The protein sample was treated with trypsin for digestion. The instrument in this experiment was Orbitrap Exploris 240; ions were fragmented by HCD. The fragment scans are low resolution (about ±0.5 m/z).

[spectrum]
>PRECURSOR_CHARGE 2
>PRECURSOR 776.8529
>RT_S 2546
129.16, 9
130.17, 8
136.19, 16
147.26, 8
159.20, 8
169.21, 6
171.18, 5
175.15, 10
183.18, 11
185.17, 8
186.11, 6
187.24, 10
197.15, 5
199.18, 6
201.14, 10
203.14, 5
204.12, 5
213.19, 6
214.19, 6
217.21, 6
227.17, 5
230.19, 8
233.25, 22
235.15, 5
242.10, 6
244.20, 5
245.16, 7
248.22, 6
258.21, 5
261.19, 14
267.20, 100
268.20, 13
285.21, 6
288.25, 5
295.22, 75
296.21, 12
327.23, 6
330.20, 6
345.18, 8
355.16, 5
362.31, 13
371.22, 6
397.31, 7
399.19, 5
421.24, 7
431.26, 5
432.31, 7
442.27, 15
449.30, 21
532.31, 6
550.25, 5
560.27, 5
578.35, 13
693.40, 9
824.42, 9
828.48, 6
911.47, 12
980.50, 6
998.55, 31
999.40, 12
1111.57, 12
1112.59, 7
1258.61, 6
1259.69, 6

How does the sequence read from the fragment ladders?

The neutral mass of the precursor (m/z 776.8529, 2+) is 1551.691 Da.

y series | from C-terminus | start H2O + H+ (19.018):
y1 147.26: +128.24 = K/Q
y2 248.22: +100.96 = T
y3 362.31: +114.09 = N
y4 449.30: +86.99 = S
y5 578.35: +129.05 = E
y6 693.40: +115.05 = D
y7 824.42: +131.02 = M
y8 911.47: +87.05 = S
y9 998.55: +87.08 = S
y10 1111.57: +113.02 = L/I
y11 1258.61: +147.04 = F
Delta mass, final y ion to intact peptide (MH+): 294.09 = tentatively F + F, or F + M(+15.99), or M + Y, or M(+15.99) + M(+15.99), order unknown

For the b series, read from the N-terminus and start from a proton (1.007):
b2 295.22: +294.21 = tentatively F + F, or F + M(+15.99), or M + Y, or M(+15.99) + M(+15.99), order unknown
b3 442.27: +147.05 = F

Reading, N- to C-terminus: {294.21}FLSSMDESNT(K/Q) (unresolved stretches are given as masses). L is written for L/I.

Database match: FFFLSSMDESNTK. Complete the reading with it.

294.21 Da is FF, whose residues add up to 294.137.
Its calculated mass is 1551.692 Da, and the precursor gives 1551.691.

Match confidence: 0.99
Peak labels: 129.16: y1-18, 147.26: y1, 230.19: y2-18, 248.22: y2, 267.20: a2, 295.22: b2, 345.18: y3-17, 362.31: y3, 431.26: y4-18, 432.31: y4-17, 442.27: b3, 449.30: y4, 560.27: y5-18, 578.35: y5, 693.40: y6, 824.42: y7, 911.47: y8, 980.50: y9-18, 998.55: y9, 999.40: y9 isotope, 1111.57: y10, 1112.59: y10 isotope, 1258.61: y11, 1259.69: y11 isotope